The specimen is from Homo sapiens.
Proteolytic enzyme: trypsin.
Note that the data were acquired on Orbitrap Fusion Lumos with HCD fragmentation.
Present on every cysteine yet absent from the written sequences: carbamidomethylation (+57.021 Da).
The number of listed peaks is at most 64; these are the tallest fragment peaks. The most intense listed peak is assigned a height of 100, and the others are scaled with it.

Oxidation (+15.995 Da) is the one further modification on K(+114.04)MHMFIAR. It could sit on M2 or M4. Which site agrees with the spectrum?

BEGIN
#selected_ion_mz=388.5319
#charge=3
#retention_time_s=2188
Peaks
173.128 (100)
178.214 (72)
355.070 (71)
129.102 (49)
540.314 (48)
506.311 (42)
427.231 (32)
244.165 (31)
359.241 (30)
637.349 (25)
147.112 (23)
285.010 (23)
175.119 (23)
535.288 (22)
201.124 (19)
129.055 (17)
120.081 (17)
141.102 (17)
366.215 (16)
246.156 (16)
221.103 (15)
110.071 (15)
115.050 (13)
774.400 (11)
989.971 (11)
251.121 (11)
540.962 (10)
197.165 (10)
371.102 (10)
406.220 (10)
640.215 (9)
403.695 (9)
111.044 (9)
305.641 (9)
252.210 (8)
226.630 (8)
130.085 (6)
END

The modified residue is M2: K(+114.04)M(+15.99)HMFIAR. Evidence: y5 at 637.349 and y6 at 774.400. Fits M2. Does not fit M4.

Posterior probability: 95%
Ions assigned: immonium H 110.071; immonium F 120.081; y1 175.119; y2 246.156; y3 359.241; y4 506.311; y5 637.349; y6 774.400